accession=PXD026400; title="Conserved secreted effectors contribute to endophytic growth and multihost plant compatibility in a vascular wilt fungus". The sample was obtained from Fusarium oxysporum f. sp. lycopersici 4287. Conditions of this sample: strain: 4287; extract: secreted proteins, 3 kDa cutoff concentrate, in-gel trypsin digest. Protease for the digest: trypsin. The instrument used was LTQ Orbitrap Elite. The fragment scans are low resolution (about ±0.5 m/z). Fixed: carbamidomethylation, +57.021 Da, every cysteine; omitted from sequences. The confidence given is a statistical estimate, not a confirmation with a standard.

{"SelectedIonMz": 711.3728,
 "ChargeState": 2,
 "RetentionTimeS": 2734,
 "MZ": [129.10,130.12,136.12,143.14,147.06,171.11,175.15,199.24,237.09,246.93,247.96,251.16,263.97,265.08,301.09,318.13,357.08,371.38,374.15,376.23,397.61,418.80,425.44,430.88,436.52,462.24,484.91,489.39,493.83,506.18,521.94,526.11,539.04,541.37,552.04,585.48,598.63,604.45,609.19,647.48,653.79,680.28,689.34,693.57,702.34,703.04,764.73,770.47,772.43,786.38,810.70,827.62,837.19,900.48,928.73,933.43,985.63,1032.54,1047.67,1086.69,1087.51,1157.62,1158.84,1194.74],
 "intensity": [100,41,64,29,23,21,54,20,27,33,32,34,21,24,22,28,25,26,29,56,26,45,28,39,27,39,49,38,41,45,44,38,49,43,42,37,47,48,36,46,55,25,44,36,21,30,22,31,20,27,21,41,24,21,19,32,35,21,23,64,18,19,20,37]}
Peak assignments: 175.15 (y1), 376.23 (y3), 489.39 (y4), 770.47 (y7), 827.62 (y8), 928.73 (y9), 985.63 (y10), 1086.69 (y11), 1157.62 (y12), 265.08 (b2), 933.43 (b10), 318.13 (b3-18), 237.09 (a2), 702.34 (precursor-18^2+), 1087.51 (y11 iso1)
Candidate: YTATGTGPALLSNR [0.99]
PTMs: none
Monoisotopic mass: 1420.7310 Da
Error: +0.0 ppm
Share of listed intensity explained: 23%
Bonds covered: 9 of 13
Source protein: Reducing polyketide synthase FUB1 (FUB1, A0A0D2YG10)
Measured neutral mass: 1420.731 Da
Order not fixed by the main ion series: Y1-T2, P8-L10, S12-N13